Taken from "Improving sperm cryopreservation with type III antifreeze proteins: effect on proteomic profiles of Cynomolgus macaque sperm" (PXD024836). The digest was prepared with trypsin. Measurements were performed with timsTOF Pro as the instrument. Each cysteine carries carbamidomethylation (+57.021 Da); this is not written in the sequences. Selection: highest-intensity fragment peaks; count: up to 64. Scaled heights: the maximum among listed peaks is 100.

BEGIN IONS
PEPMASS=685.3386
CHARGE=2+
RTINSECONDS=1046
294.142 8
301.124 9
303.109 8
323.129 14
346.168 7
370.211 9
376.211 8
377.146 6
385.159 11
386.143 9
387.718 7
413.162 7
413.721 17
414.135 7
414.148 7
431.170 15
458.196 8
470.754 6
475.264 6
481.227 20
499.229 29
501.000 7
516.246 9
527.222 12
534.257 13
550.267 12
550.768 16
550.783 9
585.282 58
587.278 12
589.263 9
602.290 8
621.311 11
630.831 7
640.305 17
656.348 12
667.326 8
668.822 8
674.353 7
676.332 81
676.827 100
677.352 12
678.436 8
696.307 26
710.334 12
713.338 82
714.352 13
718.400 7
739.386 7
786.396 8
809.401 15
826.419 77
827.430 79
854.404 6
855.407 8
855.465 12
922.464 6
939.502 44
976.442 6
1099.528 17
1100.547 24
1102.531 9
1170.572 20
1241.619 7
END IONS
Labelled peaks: y4 585.28 | y5 713.34 | y6 826.42 | y6^2+ 413.72 | y7 939.50 | y8 1099.53 | y8^2+ 550.27 | y9 1170.57 | y10 1241.62 | y10^2+ 621.31 | b4 431.17 | y3-NH3 481.23 | y5-NH3 696.31 | y6-NH3 809.40 | y7-NH3 922.46 | b4-H2O 413.16 | b4-NH3 414.15 | b5-NH3 527.22 | b6-NH3 640.31 | b8-H2O 854.40 | b8-NH3 855.41 | p-H2O^2+ 676.33 | p-NH3^2+ 676.83 | int AAC 303.11 | y8^2+ 13C 550.77 | y6 13C 827.43
Best match: QAACIIQSHWR
P(correct): 0.99
PTMs: only the fixed ones; Elemental formula: C59H92N20O16S; Monoisotopic mass: 1368.6721 Da; Precursor error: -6.9 ppm; Matched intensity: 67%; Order taken from the database: S8-R11